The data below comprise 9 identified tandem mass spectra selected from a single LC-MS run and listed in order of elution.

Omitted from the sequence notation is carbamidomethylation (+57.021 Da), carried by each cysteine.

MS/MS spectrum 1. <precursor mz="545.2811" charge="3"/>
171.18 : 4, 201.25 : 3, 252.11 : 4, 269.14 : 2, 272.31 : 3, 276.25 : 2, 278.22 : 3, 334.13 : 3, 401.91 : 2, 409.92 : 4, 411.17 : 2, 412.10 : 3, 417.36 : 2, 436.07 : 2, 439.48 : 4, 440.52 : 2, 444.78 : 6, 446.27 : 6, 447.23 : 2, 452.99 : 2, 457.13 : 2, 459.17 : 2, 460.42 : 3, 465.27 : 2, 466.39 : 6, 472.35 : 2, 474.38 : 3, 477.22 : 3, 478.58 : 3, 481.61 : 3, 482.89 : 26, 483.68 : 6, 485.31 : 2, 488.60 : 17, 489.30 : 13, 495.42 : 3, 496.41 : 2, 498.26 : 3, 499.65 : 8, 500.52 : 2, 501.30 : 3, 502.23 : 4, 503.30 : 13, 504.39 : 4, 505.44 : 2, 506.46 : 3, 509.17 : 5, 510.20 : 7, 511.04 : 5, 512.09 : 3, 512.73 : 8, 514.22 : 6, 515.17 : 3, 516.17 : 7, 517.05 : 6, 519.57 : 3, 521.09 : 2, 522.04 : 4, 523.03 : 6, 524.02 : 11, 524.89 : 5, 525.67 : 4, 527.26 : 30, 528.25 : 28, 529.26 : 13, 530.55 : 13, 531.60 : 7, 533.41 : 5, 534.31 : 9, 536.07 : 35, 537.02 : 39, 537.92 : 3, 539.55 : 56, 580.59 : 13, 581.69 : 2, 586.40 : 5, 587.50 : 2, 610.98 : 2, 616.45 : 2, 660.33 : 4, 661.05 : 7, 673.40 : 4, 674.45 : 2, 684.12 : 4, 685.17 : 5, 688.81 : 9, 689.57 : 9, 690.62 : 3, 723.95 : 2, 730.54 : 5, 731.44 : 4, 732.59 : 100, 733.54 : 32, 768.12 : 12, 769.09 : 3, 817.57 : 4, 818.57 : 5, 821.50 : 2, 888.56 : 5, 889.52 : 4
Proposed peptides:
1. VASGCLDINSSVKGAR, firm, 99%
Mods: only the fixed ones
Molecular formula: C66H116N22O24S
Calculated mass: 1632.8254 Da
Interpreted peaks:
171.18,b(2)+
488.60,y(14)+++
524.02,y(10)++
530.55,y(5)+
539.55,precursor-H2O+++
580.59,y(11)++
688.81,y(13)++
732.59,y(14)++
768.12,y(15)++

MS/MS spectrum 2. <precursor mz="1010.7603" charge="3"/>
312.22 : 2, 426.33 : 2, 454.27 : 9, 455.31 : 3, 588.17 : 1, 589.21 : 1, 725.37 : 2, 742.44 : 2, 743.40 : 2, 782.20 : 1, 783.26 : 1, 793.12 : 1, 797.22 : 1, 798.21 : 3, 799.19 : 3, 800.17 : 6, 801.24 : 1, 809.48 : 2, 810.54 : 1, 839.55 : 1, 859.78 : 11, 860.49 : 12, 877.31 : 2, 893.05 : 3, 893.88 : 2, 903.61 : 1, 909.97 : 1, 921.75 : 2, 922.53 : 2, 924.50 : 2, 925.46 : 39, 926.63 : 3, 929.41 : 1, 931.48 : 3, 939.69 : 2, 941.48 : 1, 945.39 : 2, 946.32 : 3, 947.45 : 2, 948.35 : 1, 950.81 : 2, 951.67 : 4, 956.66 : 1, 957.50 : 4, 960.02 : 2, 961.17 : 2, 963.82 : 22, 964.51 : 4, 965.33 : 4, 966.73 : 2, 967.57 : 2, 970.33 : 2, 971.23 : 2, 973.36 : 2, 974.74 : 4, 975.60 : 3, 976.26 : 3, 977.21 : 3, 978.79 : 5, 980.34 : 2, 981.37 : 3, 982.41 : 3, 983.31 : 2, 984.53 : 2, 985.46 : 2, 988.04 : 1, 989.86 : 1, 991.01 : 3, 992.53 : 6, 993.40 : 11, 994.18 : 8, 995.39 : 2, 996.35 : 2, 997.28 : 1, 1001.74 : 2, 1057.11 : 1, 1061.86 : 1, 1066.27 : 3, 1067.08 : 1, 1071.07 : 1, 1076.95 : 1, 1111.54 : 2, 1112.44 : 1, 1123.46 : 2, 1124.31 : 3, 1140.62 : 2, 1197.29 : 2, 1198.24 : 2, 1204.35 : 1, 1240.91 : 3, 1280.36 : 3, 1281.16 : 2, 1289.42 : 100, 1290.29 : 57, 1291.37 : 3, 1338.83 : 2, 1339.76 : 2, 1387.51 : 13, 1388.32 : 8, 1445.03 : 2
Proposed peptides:
1. AADPVPSFDESSQDTSEKSQDCDVQCK, firm, 99%
Mods: only the fixed ones
Molecular formula: C121H188N34O53S2
Calculated mass: 3029.2502 Da
Interpreted peaks:
454.27,b(5)+
455.31,b(5)+ 13C
859.78,y(22)+++
925.46,y(24)+++
946.32,b(18)++
963.82,y(25)+++
1066.27,y(18)++
1123.46,y(19)++
1289.42,y(22)++
1387.51,y(24)++

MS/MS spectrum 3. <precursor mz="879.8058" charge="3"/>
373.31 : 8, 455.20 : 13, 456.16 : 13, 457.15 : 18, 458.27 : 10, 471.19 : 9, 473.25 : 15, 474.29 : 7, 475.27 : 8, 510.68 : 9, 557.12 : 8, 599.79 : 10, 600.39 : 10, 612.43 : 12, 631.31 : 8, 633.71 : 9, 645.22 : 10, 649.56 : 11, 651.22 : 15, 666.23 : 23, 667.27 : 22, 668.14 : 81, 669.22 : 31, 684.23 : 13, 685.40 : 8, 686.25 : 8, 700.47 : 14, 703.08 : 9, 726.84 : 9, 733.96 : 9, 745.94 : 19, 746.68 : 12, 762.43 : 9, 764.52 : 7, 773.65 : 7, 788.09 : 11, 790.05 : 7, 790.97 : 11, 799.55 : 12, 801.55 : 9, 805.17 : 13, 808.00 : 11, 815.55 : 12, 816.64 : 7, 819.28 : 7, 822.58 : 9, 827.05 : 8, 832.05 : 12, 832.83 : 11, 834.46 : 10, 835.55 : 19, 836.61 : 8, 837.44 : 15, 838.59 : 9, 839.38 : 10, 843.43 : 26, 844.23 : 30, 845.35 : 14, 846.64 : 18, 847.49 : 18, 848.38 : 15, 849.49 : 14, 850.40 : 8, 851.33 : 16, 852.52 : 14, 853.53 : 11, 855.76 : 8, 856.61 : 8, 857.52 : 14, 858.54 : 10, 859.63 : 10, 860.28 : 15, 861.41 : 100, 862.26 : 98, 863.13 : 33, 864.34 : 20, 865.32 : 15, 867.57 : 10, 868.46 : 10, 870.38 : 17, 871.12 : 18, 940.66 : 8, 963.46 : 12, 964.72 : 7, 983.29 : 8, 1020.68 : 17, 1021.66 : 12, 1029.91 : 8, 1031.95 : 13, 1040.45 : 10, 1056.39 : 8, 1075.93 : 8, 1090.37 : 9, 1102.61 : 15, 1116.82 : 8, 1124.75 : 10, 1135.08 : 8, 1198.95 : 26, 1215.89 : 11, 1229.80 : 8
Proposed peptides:
1. KLSETEDSVIIIDSSPTALKHPEK, good, 90%
Mods: none
Molecular formula: C115H193N29O41
Calculated mass: 2636.3909 Da
Interpreted peaks:
373.31,y(3)+
475.27,y(13)+++
822.58,y(7)+
1020.68,y(9)+
1021.66,y(9)+ 13C
1102.61,b(10)+
1198.95,y(22)++

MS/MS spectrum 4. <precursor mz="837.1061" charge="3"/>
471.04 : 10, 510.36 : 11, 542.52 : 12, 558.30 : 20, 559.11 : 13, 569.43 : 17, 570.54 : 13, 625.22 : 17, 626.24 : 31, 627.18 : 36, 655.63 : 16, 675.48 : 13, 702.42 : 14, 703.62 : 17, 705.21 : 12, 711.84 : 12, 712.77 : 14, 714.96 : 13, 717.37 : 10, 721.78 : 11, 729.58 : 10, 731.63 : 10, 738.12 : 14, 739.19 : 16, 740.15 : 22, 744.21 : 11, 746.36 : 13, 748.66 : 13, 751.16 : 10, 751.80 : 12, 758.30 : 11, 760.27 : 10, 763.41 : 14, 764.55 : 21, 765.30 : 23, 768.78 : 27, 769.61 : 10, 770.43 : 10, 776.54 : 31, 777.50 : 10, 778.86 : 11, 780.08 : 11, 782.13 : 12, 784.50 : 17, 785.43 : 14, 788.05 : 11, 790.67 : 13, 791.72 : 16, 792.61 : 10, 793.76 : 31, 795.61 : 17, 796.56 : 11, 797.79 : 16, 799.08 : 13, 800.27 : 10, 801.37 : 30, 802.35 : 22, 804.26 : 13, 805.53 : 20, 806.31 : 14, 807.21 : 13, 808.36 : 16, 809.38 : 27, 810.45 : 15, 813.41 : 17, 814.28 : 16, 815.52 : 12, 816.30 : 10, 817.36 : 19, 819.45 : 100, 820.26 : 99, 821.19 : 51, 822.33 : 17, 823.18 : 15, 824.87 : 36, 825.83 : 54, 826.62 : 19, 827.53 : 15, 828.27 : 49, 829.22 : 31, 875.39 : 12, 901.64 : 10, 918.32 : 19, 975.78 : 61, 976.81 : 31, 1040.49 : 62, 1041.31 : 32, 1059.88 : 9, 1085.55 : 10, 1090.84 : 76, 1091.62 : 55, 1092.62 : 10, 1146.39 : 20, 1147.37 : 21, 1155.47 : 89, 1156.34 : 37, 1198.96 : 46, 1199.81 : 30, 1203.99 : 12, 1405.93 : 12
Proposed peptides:
1. LSETEDSVIIIDSSPTALKHPEK, firm, 99%
Mods: none
Molecular formula: C109H181N27O40
Calculated mass: 2508.2959 Da
Interpreted peaks:
510.36,y(4)+
655.63,y(12)++
711.84,y(13)++
793.76,b(15)++
824.87,y(15)++
918.32,y(17)++
975.78,y(18)++
1040.49,y(19)++
1090.84,y(20)++
1155.47,y(21)++
1198.96,y(22)++

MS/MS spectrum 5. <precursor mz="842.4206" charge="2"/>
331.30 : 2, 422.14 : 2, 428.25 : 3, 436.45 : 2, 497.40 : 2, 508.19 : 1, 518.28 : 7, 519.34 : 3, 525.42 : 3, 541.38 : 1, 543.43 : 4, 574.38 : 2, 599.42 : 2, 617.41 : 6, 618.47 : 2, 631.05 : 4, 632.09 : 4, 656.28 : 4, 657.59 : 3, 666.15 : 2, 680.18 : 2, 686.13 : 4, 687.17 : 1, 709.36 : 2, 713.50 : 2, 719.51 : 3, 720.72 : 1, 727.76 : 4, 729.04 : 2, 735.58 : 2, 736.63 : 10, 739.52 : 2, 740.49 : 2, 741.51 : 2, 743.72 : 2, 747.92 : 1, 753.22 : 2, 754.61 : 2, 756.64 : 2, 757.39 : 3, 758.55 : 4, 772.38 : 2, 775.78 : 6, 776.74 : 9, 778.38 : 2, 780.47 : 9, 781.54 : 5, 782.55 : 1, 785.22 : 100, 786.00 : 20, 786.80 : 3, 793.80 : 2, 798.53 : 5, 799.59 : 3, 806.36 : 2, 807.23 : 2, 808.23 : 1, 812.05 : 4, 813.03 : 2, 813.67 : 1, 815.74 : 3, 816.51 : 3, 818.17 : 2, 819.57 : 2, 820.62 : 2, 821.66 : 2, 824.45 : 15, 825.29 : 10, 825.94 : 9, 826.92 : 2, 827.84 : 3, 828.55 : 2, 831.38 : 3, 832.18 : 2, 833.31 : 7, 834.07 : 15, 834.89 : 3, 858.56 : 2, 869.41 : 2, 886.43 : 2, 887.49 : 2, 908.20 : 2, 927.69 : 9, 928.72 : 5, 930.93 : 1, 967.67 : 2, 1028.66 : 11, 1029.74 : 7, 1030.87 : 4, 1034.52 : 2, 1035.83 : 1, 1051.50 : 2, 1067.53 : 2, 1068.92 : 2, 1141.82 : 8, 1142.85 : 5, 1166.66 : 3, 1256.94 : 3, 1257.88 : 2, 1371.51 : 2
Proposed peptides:
1. DPTNDLTFYVSQKR, firm, 99%
Mods: none
Molecular formula: C74H114N20O25
Calculated mass: 1682.8264 Da
Interpreted peaks:
428.25,b(4)+
518.28,y(4)+
519.34,y(4)+ 13C
543.43,b(5)+
617.41,y(5)+
618.47,y(5)+ 13C
656.28,b(6)+
736.63,y(12)++
757.39,b(7)+
780.47,y(6)+
781.54,y(6)+ 13C
785.22,y(13)++
886.43,b(8)-H2O+
927.69,y(7)+
928.72,y(7)+ 13C
1028.66,y(8)+
1029.74,y(8)+ 13C
1067.53,b(9)+
1166.66,b(10)+

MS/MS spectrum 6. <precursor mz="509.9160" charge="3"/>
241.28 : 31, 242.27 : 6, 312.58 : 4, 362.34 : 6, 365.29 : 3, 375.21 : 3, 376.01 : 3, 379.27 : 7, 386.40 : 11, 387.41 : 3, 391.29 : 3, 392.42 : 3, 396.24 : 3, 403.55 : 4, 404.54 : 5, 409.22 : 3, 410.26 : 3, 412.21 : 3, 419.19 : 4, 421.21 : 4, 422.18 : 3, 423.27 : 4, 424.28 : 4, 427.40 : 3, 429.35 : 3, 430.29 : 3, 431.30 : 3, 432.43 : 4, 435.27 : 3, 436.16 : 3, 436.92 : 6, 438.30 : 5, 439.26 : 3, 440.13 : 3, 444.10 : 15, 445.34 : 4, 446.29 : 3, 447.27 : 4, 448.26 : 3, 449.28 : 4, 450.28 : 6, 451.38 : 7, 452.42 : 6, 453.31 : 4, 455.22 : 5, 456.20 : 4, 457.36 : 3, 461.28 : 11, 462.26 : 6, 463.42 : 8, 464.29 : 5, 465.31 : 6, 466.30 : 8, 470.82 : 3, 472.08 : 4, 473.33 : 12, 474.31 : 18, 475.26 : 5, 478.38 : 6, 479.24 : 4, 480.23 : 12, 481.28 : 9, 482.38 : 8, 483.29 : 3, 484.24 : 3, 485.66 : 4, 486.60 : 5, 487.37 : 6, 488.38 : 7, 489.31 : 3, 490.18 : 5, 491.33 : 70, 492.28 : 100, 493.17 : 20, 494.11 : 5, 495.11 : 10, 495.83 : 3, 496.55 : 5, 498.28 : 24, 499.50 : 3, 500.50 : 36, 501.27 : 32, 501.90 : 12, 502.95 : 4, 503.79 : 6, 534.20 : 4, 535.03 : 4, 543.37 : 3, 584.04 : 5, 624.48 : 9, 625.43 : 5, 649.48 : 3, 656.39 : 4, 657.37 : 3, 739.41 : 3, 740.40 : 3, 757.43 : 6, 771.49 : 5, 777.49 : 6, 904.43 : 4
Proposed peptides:
1. DPTNDLTFYVSQK, good, 90%
Mods: none
Molecular formula: C68H102N16O24
Calculated mass: 1526.7253 Da
Interpreted peaks:
386.40,y(6)++
461.28,y(4)+
624.48,y(5)+
625.43,y(5)+ 13C
757.43,b(7)+
771.49,y(6)+
904.43,b(8)+

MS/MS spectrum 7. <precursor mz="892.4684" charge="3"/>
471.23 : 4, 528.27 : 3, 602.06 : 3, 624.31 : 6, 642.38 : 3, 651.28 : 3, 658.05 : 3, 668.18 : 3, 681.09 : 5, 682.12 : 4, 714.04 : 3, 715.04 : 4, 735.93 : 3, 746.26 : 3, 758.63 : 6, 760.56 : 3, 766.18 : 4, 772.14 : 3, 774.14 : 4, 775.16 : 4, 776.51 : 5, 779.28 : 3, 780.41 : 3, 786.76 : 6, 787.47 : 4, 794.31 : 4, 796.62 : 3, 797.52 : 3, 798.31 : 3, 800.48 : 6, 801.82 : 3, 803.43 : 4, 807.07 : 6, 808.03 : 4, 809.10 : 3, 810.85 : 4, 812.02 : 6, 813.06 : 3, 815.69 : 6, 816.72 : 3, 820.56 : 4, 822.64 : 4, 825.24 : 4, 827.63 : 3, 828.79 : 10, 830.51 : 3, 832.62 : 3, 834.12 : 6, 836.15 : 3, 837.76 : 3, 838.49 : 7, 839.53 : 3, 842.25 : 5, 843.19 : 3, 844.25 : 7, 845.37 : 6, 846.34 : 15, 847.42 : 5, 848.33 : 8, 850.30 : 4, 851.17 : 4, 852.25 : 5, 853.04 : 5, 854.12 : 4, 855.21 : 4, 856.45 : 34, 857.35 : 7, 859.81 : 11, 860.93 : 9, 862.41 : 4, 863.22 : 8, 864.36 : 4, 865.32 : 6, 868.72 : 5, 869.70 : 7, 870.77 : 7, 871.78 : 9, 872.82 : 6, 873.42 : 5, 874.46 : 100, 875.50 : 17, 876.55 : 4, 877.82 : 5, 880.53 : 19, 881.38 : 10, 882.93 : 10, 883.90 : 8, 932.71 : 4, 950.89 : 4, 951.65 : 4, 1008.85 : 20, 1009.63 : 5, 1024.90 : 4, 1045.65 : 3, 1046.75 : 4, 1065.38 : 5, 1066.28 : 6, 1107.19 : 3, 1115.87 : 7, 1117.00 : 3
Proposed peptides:
1. TDNTVPFKTPSNEMTPVTIDLVKK, good, 90%
Mods: none
Molecular formula: C118H195N29O39S
Calculated mass: 2674.3888 Da
Interpreted peaks:
871.78,b(16)-H2O++

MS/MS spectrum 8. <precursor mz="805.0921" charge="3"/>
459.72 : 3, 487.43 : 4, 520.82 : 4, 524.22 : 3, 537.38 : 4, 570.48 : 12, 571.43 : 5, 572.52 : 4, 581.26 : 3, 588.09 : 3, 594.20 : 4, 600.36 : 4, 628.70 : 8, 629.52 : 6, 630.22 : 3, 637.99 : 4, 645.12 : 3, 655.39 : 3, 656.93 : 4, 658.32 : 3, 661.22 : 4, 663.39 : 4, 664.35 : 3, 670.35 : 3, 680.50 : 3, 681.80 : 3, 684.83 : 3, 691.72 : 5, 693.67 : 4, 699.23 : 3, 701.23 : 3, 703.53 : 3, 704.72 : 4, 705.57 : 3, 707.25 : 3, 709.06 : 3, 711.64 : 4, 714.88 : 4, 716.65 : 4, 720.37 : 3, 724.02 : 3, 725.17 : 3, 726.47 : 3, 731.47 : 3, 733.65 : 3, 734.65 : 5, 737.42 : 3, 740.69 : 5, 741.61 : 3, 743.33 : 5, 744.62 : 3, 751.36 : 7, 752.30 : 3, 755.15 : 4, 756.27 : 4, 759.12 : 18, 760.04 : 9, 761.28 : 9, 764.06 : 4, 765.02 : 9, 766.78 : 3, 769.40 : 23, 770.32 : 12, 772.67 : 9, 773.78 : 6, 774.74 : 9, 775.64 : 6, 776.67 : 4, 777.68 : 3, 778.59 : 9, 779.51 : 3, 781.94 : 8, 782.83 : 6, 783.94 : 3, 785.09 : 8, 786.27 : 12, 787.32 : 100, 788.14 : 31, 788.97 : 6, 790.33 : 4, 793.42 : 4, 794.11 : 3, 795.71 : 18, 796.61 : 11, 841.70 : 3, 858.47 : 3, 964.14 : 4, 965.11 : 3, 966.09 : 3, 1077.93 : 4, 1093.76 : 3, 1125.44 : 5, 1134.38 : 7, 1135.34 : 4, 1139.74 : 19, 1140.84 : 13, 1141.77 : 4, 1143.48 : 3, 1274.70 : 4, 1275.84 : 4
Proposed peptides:
1. CRDVVDLSESLPLAEELNLLK, firm, 98%
Mods: only the fixed ones
Molecular formula: C104H177N27O36S
Calculated mass: 2412.2570 Da
Interpreted peaks:
570.48,y(10)++
600.36,y(5)+
630.22,b(5)+
769.40,b(14)-H2O++ or y(14)-H2O++
778.59,y(14)++ or b(14)++
1139.74,y(10)+
1140.84,y(10)+ 13C
1274.70,b(11)+

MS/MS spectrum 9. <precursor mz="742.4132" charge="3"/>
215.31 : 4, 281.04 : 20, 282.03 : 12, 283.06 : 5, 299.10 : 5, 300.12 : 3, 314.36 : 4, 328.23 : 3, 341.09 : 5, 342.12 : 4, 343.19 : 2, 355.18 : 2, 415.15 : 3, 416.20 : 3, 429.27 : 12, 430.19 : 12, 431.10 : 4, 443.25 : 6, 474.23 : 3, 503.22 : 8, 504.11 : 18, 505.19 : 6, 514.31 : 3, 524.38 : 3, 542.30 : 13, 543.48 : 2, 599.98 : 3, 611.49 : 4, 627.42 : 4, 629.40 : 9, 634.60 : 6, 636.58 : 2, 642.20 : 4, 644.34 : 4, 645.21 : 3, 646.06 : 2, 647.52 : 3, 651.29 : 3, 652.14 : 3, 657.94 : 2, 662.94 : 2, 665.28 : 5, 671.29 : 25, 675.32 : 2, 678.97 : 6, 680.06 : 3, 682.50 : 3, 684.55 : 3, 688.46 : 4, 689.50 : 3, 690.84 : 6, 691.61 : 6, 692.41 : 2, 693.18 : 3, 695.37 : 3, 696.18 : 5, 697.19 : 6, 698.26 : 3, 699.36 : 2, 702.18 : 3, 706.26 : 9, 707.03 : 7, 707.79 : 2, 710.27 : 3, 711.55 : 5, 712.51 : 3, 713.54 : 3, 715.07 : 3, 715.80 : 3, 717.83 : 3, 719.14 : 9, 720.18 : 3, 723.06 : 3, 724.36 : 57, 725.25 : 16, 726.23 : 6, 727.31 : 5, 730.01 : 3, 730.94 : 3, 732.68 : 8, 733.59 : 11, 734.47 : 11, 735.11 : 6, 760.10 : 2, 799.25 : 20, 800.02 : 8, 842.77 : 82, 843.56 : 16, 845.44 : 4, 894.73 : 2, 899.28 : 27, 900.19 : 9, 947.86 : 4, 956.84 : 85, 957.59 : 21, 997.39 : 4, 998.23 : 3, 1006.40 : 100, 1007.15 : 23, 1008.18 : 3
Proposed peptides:
1. DVVDLSESLPLAEELNLLKK, good, 90%
Mods: none
Molecular formula: C99H169N23O34
Calculated mass: 2224.2202 Da
Interpreted peaks:
314.36,b(3)+
429.27,b(4)+
542.30,b(5)+
543.48,b(5)+ 13C
629.40,b(6)+
671.29,y(18)+++
799.25,y(14)++
842.77,y(15)++
845.44,b(8)+
899.28,y(16)++
956.84,y(17)++
1006.40,y(18)++

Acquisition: The biological source of the sample is Homo sapiens. Sample conditions: strain: HEK293T; material: nuclear extract; treatment: bait Strep-tagII-ATAD5; extract: Strep-Tactin pull-down. The proteins underwent trypsin digestion. The fragmentation method was CID, and the measurements were made on Orbitrap Fusion Lumos. The fragment scans are low resolution (about ±0.5 m/z).